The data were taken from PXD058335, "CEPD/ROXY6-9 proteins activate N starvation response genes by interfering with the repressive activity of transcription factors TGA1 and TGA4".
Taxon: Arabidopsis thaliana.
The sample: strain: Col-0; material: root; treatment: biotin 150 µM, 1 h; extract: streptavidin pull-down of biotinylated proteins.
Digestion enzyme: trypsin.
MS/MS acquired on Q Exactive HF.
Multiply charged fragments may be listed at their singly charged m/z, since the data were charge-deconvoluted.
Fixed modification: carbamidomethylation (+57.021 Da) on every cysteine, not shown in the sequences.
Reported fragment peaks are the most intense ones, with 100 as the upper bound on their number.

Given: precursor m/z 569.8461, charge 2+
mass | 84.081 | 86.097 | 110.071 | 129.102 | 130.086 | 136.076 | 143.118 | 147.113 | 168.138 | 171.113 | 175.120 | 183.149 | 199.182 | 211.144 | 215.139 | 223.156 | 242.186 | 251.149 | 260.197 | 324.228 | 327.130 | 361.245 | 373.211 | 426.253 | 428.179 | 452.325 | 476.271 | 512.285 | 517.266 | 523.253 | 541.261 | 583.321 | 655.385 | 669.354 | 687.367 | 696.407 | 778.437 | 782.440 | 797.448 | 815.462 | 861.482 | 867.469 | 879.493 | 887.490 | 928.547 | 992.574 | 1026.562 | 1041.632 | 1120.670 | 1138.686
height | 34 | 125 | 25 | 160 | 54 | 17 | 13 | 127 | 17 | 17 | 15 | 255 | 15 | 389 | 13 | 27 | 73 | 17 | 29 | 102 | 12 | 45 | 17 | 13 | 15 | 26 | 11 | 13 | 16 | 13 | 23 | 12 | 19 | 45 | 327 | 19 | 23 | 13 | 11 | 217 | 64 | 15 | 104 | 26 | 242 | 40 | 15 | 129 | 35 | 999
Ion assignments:
| m/z | ion |
|---|---|
| 84.081 | imm(K-NH3) |
| 86.097 | imm(L/I) |
| 129.102 | y1-H2O |
| 130.086 | y1-NH3 |
| 147.113 | y1 |
| 183.149 | a2 |
| 211.144 | b2 |
| 215.139 | internal TI |
| 242.186 | y2-H2O |
| 260.197 | y2 |
| 324.228 | b3 |
| 327.130 | internal PND |
| 361.245 | y3 |
| 428.179 | internal PNDT |
| 452.325 | b4 |
| 476.271 | y4 |
| 541.261 | internal PNDTI |
| 669.354 | y6-H2O |
| 687.367 | y6 |
| 797.448 | y7-H2O |
| 815.462 | y7 |
| 861.482 | b8-H2O |
| 879.493 | b8 |
| 928.547 | y8 |
| 992.574 | b9 |
| 1041.632 | y9 |
| 1138.686 | precursor |
Best hit: PLIKPNDTIK (confident)
PTMs: none | Molecular formula: C52H91N13O15 | Calculated mass: 1137.6758 Da | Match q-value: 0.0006 | Termini: one end was not made by the enzyme | Order not shown by the fragments: P5-N6